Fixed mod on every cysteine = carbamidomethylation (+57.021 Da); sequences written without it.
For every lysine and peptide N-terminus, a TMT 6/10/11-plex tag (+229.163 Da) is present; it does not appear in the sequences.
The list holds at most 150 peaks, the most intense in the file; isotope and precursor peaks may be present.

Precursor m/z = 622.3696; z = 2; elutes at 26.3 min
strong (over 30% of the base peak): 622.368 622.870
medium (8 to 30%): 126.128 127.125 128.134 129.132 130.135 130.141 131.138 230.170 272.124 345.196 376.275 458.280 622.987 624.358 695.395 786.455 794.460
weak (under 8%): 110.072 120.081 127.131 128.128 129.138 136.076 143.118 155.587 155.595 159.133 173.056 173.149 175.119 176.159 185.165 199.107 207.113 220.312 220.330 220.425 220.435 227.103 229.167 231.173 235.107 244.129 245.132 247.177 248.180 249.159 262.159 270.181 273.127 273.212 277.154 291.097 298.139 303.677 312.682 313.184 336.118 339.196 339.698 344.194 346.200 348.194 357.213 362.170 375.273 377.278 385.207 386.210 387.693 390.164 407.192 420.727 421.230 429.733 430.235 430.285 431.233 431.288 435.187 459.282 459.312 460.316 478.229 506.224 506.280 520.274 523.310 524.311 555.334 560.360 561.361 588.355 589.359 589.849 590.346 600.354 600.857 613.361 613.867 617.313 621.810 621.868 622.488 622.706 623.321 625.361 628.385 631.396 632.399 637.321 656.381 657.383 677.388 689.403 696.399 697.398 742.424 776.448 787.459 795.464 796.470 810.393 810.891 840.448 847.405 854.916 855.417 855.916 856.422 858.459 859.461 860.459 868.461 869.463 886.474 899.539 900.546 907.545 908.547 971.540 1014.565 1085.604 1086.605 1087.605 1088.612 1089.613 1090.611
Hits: {"DLPTPDK": "95%"}
Modifications: only the fixed ones | Backbone bonds with an ion: 5 of 6 | Measured neutral mass: 1242.725 Da | Stretches of unproven order: P5-D6
Peak annotations:
y1: 376.275
y3: 588.355
y4: 689.403
y5: 786.455
y6: 899.539
b1: 345.196
b2: 458.280
b3: 555.334
b4: 656.381
b6: 868.461
a2: 430.285
a4: 628.385
precursor-18^2+: 613.361
precursor^2+: 622.368
tag ion: 230.170
reporter: 126.128
reporter: 127.125
reporter: 127.131
reporter: 128.128
reporter: 128.134
reporter: 129.132
reporter: 129.138
reporter: 130.135
reporter: 130.141
reporter: 131.138
tag ion iso1: 231.173
b1 iso1: 346.200
y1 iso1: 377.278
a2 iso1: 431.288
b2 iso1: 459.282
y3 iso1: 589.359
precursor-18^2+ iso1: 613.867
precursor^2+ iso1: 622.870
b4 iso1: 657.383
y5 iso1: 787.459
b6 iso1: 869.463
y6 iso1: 900.546

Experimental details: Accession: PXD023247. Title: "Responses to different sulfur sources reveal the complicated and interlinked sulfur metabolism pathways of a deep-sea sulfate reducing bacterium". Derived from Oceanidesulfovibrio marinus. Sample conditions: run type: fraction series; strain: CS1; material: cells. enzyme=trypsin. The instrument in this experiment was Q Exactive Plus; ions were fragmented by HCD.